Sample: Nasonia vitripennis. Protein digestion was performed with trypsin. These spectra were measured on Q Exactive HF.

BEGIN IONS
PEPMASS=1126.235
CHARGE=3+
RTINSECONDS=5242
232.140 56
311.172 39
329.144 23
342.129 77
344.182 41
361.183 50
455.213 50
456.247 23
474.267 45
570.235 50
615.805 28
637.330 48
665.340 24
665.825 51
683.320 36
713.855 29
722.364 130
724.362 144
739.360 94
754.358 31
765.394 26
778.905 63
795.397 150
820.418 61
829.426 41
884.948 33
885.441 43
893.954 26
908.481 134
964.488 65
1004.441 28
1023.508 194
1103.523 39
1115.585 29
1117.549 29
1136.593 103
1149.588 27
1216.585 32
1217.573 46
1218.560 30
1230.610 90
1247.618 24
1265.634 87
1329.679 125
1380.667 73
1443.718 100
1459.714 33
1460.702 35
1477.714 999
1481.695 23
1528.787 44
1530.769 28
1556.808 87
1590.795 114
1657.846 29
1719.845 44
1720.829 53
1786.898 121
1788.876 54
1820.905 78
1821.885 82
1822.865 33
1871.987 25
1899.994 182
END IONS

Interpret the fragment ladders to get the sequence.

The precursor at m/z 1126.235, charge 3+, has a neutral mass of 3375.683 Da.

The y-ion series, read from the C-terminus, with a start of 19.018 (water plus a proton):
y2 232.140: +213.122 = a gap consistent with G + R, or N + V
y3 361.183: +129.043 = E
y4 474.267: +113.084 = L/I
y5 637.330: +163.063 = Y
y6 724.362: +87.032 = S
y7 795.397: +71.035 = A
y8 908.481: +113.084 = L/I
y9 1023.508: +115.027 = D
y10 1136.593: +113.085 = L/I
y11 1265.634: +129.041 = E
y12 1380.667: +115.033 = D
y13 1477.714: +97.047 = P
y14 1590.795: +113.081 = L/I
y15 1719.845: +129.050 = E
y16 1820.905: +101.060 = T
Whole peptide (MH+) minus the last y ion: 1555.79 = a gap that this step does not resolve

We read the b series from the N-terminus, starting from a proton (1.007):
b 456.247: +455.240 = a gap that this step does not resolve
b 1115.585: +659.338 = a gap that this step does not resolve
b 1230.610: +115.025 = D
b 1329.679: +99.069 = V
b 1443.718: +114.039 = N
b 1556.808: +113.090 = L/I
b 1657.846: +101.038 = T
b 1786.898: +129.052 = E
b 1899.994: +113.096 = L/I

Reading, N- to C-terminus: <455.240><659.338>DVNLTELPDELDLASYLE<213.122> (unresolved stretches are given as masses). Read L as L or I.

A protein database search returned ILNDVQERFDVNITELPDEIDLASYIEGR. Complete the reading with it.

The gap of 455.240 is ILND, calculated 455.238.
The gap of 659.338 is VQERF, calculated 659.339.
The gap of 213.122 is GR, calculated 213.123.
The peptide's calculated mass is 3375.683 Da.

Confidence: 99%
Fragment annotation: 1477.714: y(13), 1023.508: y(9), 1899.994: b(16), 795.397: y(7), 724.362: y(6), 908.481: y(8), 722.364: b(12)++, 1329.679: b(11), 1786.898: b(15), 1590.795: y(14), 1136.593: y(10), 1443.718: b(12), 739.360: y(13)++, 1230.610: b(10), 1556.808: b(13), 1265.634: y(11), 1820.905: y(16), 342.129: internal-PDE, 1380.667: y(12), 778.905: b(13)++, 820.418: b(14)-H2O++, 232.140: y(2), 361.183: y(3), 455.213: internal-ELPD, 637.330: y(5), 474.267: y(4), 1719.845: y(15), 885.441: b(15)-NH3++, 829.426: b(14)++, 344.182: internal-ITE, 683.320: internal-PDEIDL, 1460.702: y(13)-NH3, 884.948: b(15)-H2O++, 1459.714: y(13)-H2O, 1115.585: b(9), 1657.846: b(14), 713.855: b(12)-NH3++, 615.805: b(10)++, 893.954: b(15)++, 1871.987: a(16), 1247.618: y(11)-H2O, 665.340: b(11)++, 329.144: internal-NDV, 456.247: b(4)